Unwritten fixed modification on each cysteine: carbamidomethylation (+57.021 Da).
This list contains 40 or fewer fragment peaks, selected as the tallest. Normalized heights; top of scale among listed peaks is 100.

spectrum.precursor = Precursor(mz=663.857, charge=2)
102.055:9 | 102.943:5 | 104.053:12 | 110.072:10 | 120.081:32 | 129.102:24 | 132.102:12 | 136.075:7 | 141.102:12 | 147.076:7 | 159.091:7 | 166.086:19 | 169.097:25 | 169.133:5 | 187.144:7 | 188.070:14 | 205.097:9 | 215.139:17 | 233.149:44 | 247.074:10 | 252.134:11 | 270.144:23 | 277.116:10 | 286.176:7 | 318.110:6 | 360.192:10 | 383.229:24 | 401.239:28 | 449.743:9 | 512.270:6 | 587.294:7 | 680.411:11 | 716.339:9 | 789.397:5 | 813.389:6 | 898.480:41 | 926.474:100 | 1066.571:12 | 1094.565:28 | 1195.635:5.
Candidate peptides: {"MDALREPLPATL": 0.99}
Modifications: none
Molecular formula: C58H99N15O18S
Theoretical neutral mass: 1325.7013 Da
Share of listed intensity explained: 70%
Bonds covered: 9 of 11
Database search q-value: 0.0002
From protein: RNA cytosine C(5)-methyltransferase NSUN2 (NSUN2, Q08J23)
Position in protein: 67-78
Protein's organism: Homo sapiens
Peak assignments: {"Imm-E": 102.055, "Imm-M": 104.053, "y1": 132.102, "int PA-CO": 141.102, "int PA": 169.097, "y2-H2O": 215.139, "y2": 233.149, "b2": 247.074, "int PAT-H2O": 252.134, "int PAT": 270.144, "y3-H2O": 286.176, "b3": 318.110, "y4-H2O": 383.229, "y4": 401.239, "b9^2+": 512.270, "b5": 587.294, "b6": 716.339, "b7": 813.389, "a8": 898.480, "b8": 926.474, "a10": 1066.571, "b10": 1094.565}

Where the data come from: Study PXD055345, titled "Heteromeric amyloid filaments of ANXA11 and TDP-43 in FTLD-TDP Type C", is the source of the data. Taxon: Homo sapiens. Sample conditions: material: prefrontal cortex, sarkosyl-insoluble filament extract; clinical group: FTLD-TDP type C; extract: sarkosyl-insoluble, chymotrypsin digest; fraction: 2. Protease used: chymotrypsin. The spectra come from Q Exactive Plus, and fragmentation was by HCD.